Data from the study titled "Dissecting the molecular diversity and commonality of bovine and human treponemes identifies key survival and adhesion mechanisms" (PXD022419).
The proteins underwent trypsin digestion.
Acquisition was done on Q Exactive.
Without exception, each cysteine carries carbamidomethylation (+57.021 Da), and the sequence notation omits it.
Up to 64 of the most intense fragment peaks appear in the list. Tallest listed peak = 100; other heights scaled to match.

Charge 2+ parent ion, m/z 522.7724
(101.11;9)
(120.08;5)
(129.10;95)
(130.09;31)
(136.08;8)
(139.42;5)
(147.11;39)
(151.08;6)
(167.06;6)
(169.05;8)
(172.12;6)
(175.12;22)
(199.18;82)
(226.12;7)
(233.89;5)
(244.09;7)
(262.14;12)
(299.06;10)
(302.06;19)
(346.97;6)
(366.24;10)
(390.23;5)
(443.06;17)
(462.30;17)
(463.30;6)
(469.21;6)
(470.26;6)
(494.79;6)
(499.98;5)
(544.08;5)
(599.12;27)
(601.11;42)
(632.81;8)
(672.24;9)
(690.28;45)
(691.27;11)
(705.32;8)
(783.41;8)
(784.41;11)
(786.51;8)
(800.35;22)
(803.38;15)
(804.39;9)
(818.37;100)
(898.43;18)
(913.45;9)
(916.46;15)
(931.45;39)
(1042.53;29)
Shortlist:
- LINEYKDK, carrying a sodium ion in place of a proton (+21.982 Da) at an undetermined site (strong, 90%)
Measured neutral mass: 1043.530 Da
Peaks accounted for:
101.11 imm. K
129.10 y1-H2O
130.09 y1-NH3
136.08 imm. Y
147.11 y1
199.18 a2
262.14 y2
390.23 y3
783.41 b6
800.35 y6-H2O
818.37 y6
898.43 b7
913.45 y7-H2O
931.45 y7